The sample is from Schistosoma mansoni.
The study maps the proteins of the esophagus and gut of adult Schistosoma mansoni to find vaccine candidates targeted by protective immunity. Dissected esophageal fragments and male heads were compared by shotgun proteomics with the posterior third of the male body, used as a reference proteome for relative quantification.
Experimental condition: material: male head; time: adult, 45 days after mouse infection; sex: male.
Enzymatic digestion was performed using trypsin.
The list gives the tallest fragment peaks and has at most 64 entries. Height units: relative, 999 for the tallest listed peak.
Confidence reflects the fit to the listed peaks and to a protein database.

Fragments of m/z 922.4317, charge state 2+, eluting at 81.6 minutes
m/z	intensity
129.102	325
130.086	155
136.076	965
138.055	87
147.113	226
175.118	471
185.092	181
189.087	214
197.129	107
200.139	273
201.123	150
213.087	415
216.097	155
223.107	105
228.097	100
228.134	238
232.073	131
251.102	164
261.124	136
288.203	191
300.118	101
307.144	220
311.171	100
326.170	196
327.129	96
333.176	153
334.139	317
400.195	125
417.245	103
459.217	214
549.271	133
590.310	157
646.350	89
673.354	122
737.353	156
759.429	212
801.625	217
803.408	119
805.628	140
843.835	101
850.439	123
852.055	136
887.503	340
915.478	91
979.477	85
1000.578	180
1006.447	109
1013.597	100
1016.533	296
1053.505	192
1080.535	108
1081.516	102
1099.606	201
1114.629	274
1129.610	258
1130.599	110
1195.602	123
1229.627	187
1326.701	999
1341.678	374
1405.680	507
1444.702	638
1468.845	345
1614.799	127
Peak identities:
136.076 Imm-Y
1405.680 y12
129.102 y1-H2O
334.139 b3-H2O
1016.533 y9-CH4SO
1129.610 y10-CH4SO
147.113 y1
189.087 b2
326.170 int. PDL
590.310 y5
737.353 y6
130.086 y1-NH3
333.176 y3
850.439 y7
673.354 y6-CH4SO
1080.535 y9
300.118 int. SPD
915.478 y8-CH4SO
979.477 y8
Candidate: TSYSPDLTELM(ox)KEGEK - 99%
PTMs: oxidation on M11
Mass error: -3.7 ppm
Explained intensity: 33%
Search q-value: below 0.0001
Precursor neutral mass: 1842.849 Da
Residues whose order the peaks leave open: T1-S2, Y3-S4, P5-L7, K12-E13, G14-E15